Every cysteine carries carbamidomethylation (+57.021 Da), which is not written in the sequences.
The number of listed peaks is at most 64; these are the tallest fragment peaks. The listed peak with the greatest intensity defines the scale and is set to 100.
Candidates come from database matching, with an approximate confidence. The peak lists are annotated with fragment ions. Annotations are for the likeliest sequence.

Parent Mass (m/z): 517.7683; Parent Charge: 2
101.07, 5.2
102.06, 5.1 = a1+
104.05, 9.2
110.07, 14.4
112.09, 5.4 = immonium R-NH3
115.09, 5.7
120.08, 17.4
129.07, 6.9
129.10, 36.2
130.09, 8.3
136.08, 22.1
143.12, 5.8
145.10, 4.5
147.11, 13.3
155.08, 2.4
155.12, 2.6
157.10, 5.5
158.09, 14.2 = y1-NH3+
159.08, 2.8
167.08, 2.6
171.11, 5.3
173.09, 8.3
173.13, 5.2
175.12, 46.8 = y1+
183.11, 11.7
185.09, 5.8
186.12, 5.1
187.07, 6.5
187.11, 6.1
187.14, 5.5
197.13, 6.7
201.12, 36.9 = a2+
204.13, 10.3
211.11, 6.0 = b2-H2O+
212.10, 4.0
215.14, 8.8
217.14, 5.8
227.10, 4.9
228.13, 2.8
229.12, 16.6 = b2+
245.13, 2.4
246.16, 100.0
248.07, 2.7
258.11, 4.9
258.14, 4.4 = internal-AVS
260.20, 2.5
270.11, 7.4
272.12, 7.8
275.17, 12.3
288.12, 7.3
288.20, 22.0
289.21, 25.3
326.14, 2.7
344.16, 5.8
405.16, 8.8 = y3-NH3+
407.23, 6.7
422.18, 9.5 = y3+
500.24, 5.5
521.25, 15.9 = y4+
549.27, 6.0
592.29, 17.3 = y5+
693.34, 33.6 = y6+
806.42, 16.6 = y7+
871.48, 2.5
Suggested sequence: EVITAVSCR
Match probability: 99%
Modified residues: only the fixed ones | Formula: C42H75N13O15S | Error: -0.6 ppm | Matched intensity: 33% | Taxon: Neurospora crassa | Residues whose order the peaks leave open: E1-V2, S7-C8

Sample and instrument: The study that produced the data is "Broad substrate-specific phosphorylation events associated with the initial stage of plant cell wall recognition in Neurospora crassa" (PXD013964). The sample material stems from Neurospora crassa. Experimental condition: strain: FGSC 2489; genotype: wild type; medium: Vogel's salts, pre-grown on 2% sucrose; treatment: D-xylose; dose: 2 mM; time: 2 minute. Proteins were cut into peptides with trypsin. Instrument = Q Exactive.